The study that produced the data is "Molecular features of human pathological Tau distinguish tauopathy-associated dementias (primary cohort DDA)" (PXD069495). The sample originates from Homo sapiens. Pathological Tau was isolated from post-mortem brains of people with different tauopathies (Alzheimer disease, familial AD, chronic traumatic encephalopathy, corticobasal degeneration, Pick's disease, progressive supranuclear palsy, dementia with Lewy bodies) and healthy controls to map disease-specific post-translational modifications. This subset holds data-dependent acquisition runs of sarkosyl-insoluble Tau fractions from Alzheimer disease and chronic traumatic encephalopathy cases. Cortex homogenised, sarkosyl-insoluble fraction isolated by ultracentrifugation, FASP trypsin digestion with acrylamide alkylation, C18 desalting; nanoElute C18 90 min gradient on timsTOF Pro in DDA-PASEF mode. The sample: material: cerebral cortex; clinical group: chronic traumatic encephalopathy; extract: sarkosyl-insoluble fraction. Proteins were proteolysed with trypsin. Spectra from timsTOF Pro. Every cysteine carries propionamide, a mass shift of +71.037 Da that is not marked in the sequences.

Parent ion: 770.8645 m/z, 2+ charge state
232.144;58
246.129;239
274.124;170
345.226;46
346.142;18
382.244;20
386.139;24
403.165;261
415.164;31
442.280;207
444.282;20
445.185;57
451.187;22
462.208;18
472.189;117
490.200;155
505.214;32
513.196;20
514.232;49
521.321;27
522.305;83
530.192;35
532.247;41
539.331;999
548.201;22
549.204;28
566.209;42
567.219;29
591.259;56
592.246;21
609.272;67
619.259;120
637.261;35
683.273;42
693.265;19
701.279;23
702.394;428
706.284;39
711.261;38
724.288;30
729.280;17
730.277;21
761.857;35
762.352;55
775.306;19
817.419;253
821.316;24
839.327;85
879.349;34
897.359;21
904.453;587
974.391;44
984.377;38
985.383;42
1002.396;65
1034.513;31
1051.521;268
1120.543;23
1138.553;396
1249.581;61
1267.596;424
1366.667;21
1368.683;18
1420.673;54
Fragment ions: 232.144: y2+ +GR, 345.226: y3+ +L, 442.280: y4+ +P, 539.331: y5+ +P, 702.394: y6+ +Y, 817.419: y7+ +D, 904.453: y8+ +S, 1051.521: y9+ +F, 1138.553: y10+ +S, 1267.596: y11+ +E, 1366.667: y12+ +V, 274.124: b2+ +CV, 403.165: b3+ +E, 490.200: b4+ +S, 637.261: b5+ +F, 839.327: b7+ +SD, 1002.396: b8+ +Y, 522.305: y5-NH3+, 1120.543: y10-H2O+, 1249.581: y11-H2O+, 472.189: b4-H2O+, 619.259: b5-H2O+, 706.284: b6-H2O+, 821.316: b7-H2O+, 984.377: b8-H2O+, 246.129: a2+, 609.272: a5+, 974.391: a8+, 761.857: parent-H2O++, 762.352: parent-NH3++, 513.196: int FSDY, 985.383: b8-H2O+ isotope
Proposed sequence: CVESFSDYPPLGR (very high)
PTMs: only the fixed ones; Molecular formula: C68H101N17O22S; Specificity: one end was not made by the enzyme; Order taken from the database: G12-R13